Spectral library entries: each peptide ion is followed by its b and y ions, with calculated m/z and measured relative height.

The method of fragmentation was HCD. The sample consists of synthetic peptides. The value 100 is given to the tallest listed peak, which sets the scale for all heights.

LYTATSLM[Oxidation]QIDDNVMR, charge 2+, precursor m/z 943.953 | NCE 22
```text
picco 175.119 int. 26 = y1
picco 277.155 int. 30 = b2
picco 306.159 int. 28 = y2
picco 378.202 int. 30 = b3
picco 405.228 int. 16 = y3
picco 449.239 int. 13 = b4
picco 519.271 int. 22 = y4
picco 550.287 int. 25 = b5
picco 634.298 int. 33 = y5
picco 637.319 int. 11 = b6
picco 719.837 int. 18 = y12(2+)
picco 749.325 int. 100 = y6
picco 755.355 int. 32 = y13(2+)
picco 805.879 int. 90 = y14(2+)
picco 862.409 int. 53 = y7
picco 887.411 int. 18 = y15(2+)
picco 897.439 int. 10 = b8
picco 990.467 int. 44 = y8
picco 1025.497 int. 13 = b9
picco 1137.503 int. 95 = y9
picco 1250.587 int. 50 = y10
picco 1253.608 int. 7 = b11
picco 1337.619 int. 83 = y11
picco 1438.667 int. 54 = y12
picco 1509.704 int. 20 = y13
picco 1581.746 int. 11 = b14
picco 1610.751 int. 22 = y14
```

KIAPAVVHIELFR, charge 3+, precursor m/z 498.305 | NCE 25
```text
picco 175.119 int. 3 = y1
picco 242.186 int. 11 = b2
picco 290.694 int. 1 = b6(2+)
picco 313.223 int. 7 = b3
picco 322.187 int. 2 = y2
picco 339.203 int. 4 = y5(2+)
picco 407.732 int. 23 = y6(2+)
picco 408.758 int. 27 = b8(2+)
picco 410.276 int. 1 = b4
picco 435.271 int. 4 = y3
picco 457.266 int. 6 = y7(2+)
picco 465.300 int. 9 = b9(2+)
picco 481.313 int. 2 = b5
picco 506.801 int. 3 = y8(2+)
picco 529.821 int. 3 = b10(2+)
picco 542.319 int. 3 = y9(2+)
picco 564.314 int. 15 = y4
picco 580.382 int. 6 = b6
picco 590.846 int. 62 = y10(2+)
picco 626.364 int. 100 = y11(2+)
picco 659.898 int. 1 = b12(2+)
picco 677.398 int. 15 = y5
picco 679.450 int. 7 = b7
picco 682.906 int. 42 = y12(2+)
picco 814.457 int. 9 = y6
picco 816.509 int. 1 = b8
picco 913.525 int. 4 = y7
picco 1012.594 int. 1 = y8
picco 1083.631 int. 1 = y9
picco 1180.684 int. 1 = y10
```

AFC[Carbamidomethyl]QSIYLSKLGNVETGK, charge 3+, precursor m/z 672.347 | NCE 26
```text
picco 147.113 int. 2 = y1
picco 204.134 int. 3 = y2
picco 219.113 int. 21 = b2
picco 305.182 int. 6 = y3
picco 379.143 int. 15 = b3
picco 409.224 int. 1 = y8(2+)
picco 434.225 int. 3 = y4
picco 473.272 int. 3 = y9(2+)
picco 507.202 int. 2 = b4
picco 516.788 int. 6 = y10(2+)
picco 533.293 int. 2 = y5
picco 573.330 int. 7 = y11(2+)
picco 594.234 int. 2 = b5
picco 647.336 int. 3 = y6
picco 654.862 int. 24 = y12(2+)
picco 656.342 int. 1 = b11(2+)
picco 704.357 int. 16 = y7
picco 707.318 int. 1 = b6
picco 711.404 int. 12 = y13(2+)
picco 754.920 int. 42 = y14(2+)
picco 791.408 int. 1 = b14(2+)
picco 817.441 int. 11 = y8
picco 818.949 int. 41 = y15(2+)
picco 870.381 int. 1 = b7
picco 898.964 int. 100 = y16(2+)
picco 945.536 int. 3 = y9
picco 972.498 int. 2 = y17(2+)
picco 983.466 int. 1 = b8
picco 1032.568 int. 7 = y10
picco 1070.498 int. 1 = b9
picco 1145.652 int. 3 = y11
picco 1198.593 int. 1 = b10
picco 1308.716 int. 4 = y12
picco 1421.800 int. 1 = y13
picco 1508.832 int. 1 = y14
```

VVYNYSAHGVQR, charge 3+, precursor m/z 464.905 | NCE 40
```text
picco 175.119 int. 100 = y1
picco 199.144 int. 28 = b2
picco 298.667 int. 48 = y5(2+)
picco 303.178 int. 18 = y2
picco 334.185 int. 16 = y6(2+)
picco 377.701 int. 24 = y7(2+)
picco 402.246 int. 13 = y3
picco 459.267 int. 97 = y4
picco 516.255 int. 22 = y9(2+)
picco 596.326 int. 61 = y5
picco 667.363 int. 51 = y6
picco 754.395 int. 87 = y7
picco 917.459 int. 41 = y8
picco 1031.502 int. 19 = y9
```

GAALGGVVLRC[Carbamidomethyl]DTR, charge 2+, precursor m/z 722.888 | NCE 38
```text
picco 129.066 int. 7 = b2
picco 175.119 int. 10 = y1
picco 200.103 int. 19 = b3
picco 276.167 int. 100 = y2
picco 313.187 int. 3 = b4
picco 370.208 int. 1 = b5
picco 391.194 int. 1 = y3
picco 427.230 int. 2 = b6
picco 460.243 int. 1 = y7(2+)
picco 509.777 int. 1 = y8(2+)
picco 526.298 int. 2 = b7
picco 538.287 int. 1 = y9(2+)
picco 551.224 int. 2 = y4
picco 566.798 int. 1 = y10(2+)
picco 623.340 int. 1 = y11(2+)
picco 625.367 int. 1 = b8
picco 658.859 int. 1 = y12(2+)
picco 694.377 int. 1 = y13(2+)
picco 707.325 int. 1 = y5
picco 738.451 int. 1 = b9
picco 820.409 int. 1 = y6
picco 894.552 int. 1 = b10
picco 919.478 int. 1 = y7
picco 1054.583 int. 1 = b11
picco 1075.568 int. 1 = y9
picco 1132.589 int. 1 = y10
picco 1169.609 int. 31 = b12
picco 1245.673 int. 1 = y11
picco 1270.657 int. 1 = b13
```

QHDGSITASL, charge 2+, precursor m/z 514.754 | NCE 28
```text
picco 110.071 int. 2 = immonium H
picco 132.102 int. 43 = y1
picco 219.134 int. 100 = y2
picco 266.125 int. 5 = b2
picco 290.171 int. 7 = y3
picco 370.172 int. 12 = b7(2+)
picco 381.152 int. 2 = b3
picco 391.219 int. 4 = y4
picco 405.691 int. 7 = b8(2+)
picco 449.207 int. 5 = b9(2+)
picco 525.205 int. 7 = b5
picco 638.289 int. 22 = b6
picco 739.337 int. 23 = b7
picco 810.374 int. 48 = b8
picco 897.406 int. 20 = b9
```

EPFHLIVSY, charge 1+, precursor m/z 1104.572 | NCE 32
```text
picco 269.113 int. 2 = y2
picco 511.230 int. 58 = b4
picco 624.314 int. 100 = b5
picco 731.409 int. 14 = y6
picco 737.398 int. 53 = b6
picco 836.466 int. 21 = b7
picco 923.499 int. 5 = b8
picco 975.530 int. 3 = y8
```

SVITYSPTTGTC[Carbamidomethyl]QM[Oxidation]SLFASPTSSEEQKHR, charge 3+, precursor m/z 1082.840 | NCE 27
```text
picco 175.119 int. 7 = y1
picco 187.108 int. 21 = b2
picco 300.192 int. 13 = b3
picco 401.239 int. 11 = b4
picco 599.794 int. 12 = y10(2+)
picco 643.310 int. 12 = y11(2+)
picco 651.335 int. 9 = b6
picco 678.829 int. 8 = y12(2+)
picco 752.363 int. 6 = y13(2+)
picco 1149.018 int. 9 = y20(2+)
picco 1198.581 int. 6 = y10
picco 1199.542 int. 15 = y21(2+)
picco 1250.066 int. 6 = y22(2+)
picco 1285.613 int. 5 = y11
picco 1298.592 int. 100 = y23(2+)
picco 1342.108 int. 57 = y24(2+)
picco 1423.640 int. 34 = y25(2+)
picco 1474.163 int. 18 = y26(2+)
picco 1530.705 int. 8 = y27(2+)
```

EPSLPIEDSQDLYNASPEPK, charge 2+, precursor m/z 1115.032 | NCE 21
```text
picco 227.103 int. 17 = b2
picco 244.166 int. 59 = y2
picco 427.219 int. 22 = b4
picco 470.261 int. 100 = y4
picco 557.293 int. 92 = y5
picco 628.330 int. 24 = y6
picco 637.356 int. 50 = b6
picco 742.373 int. 52 = y7
picco 766.398 int. 74 = b7
picco 881.425 int. 24 = b8
picco 901.926 int. 11 = y16(2+)
picco 905.436 int. 39 = y8
picco 968.457 int. 15 = b9
picco 1018.520 int. 29 = y9
picco 1096.516 int. 11 = b10
picco 1133.547 int. 33 = y10
picco 1211.543 int. 16 = b11
picco 1261.606 int. 16 = y11
picco 1324.627 int. 20 = b12
picco 1348.638 int. 34 = y12
picco 1463.665 int. 53 = y13
picco 1592.708 int. 57 = y14
picco 1759.802 int. 12 = b16
picco 1802.844 int. 25 = y16
```

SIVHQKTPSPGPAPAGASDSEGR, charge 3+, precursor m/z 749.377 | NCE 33
```text
picco 175.119 int. 5 = y1
picco 201.123 int. 9 = b2
picco 232.140 int. 8 = y2
picco 437.251 int. 10 = b4
picco 448.215 int. 13 = y4
picco 473.715 int. 52 = y10(2+)
picco 489.772 int. 5 = b9(2+)
picco 557.760 int. 7 = y12(2+)
picco 565.309 int. 9 = b5
picco 566.809 int. 7 = b11(2+)
picco 615.336 int. 4 = b12(2+)
picco 634.797 int. 21 = y14(2+)
picco 650.274 int. 8 = y6
picco 650.854 int. 25 = b13(2+)
picco 721.311 int. 7 = y7
picco 734.899 int. 2 = b15(2+)
picco 778.333 int. 28 = y8
picco 794.452 int. 5 = b7
picco 849.370 int. 17 = y9
picco 905.440 int. 2 = y19(2+)
picco 946.422 int. 100 = y10
picco 973.969 int. 5 = y20(2+)
picco 978.537 int. 5 = b9
picco 1017.460 int. 11 = y11
picco 1114.512 int. 9 = y12
picco 1132.611 int. 5 = b11
picco 1171.534 int. 10 = y13
picco 1268.587 int. 8 = y14
picco 1300.701 int. 10 = b13
```